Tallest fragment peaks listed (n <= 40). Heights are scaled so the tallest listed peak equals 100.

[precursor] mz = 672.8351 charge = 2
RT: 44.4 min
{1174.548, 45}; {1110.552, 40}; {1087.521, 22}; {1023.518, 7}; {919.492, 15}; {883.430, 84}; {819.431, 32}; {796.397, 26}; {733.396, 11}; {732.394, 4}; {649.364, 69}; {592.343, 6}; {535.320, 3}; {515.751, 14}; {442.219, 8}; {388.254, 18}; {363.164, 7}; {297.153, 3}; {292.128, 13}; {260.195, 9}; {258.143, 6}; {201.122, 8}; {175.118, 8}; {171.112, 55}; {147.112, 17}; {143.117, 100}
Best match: AVSGFSM(ox)GGFGALK
Confidence in the match: 99%
Formula: C60H93N15O18S; Monoisotopic mass: 1343.6544 Da; Intensity explained: 92%; Bond coverage: 11 of 13; Precursor neutral mass: 1343.656 Da; Stretches of unproven order: A1-V2, G11-A12
Interpreted peaks:
{1174.548, 45} <y12>; {1110.552, 40} <y12-CH4SO>; {1087.521, 22} <y11>; {1023.518, 7} <y11-CH4SO>; {919.492, 15} <n/a>; {883.430, 84} <y9>; {819.431, 32} <y9-CH4SO>; {796.397, 26} <y8>; {733.396, 11} <n/a>; {732.394, 4} <n/a>; {649.364, 69} <y7>; {592.343, 6} <y6>; {535.320, 3} <y5>; {515.751, 14} <y10++>; {442.219, 8} <y9++>; {388.254, 18} <y4>; {363.164, 7} <n/a>; {297.153, 3} <b4-H2O>; {292.128, 13} <internal-SGF>; {260.195, 9} <y2>; {258.143, 6} <b3>; {201.122, 8} <n/a>; {175.118, 8} <n/a>; {171.112, 55} <b2>; {147.112, 17} <y1>; {143.117, 100} <a2>

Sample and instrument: The sample: organism: Homo sapiens; material: dental calculus (ancient). The protein sample was treated with trypsin for digestion. Acquisition instrument: Q Exactive HF.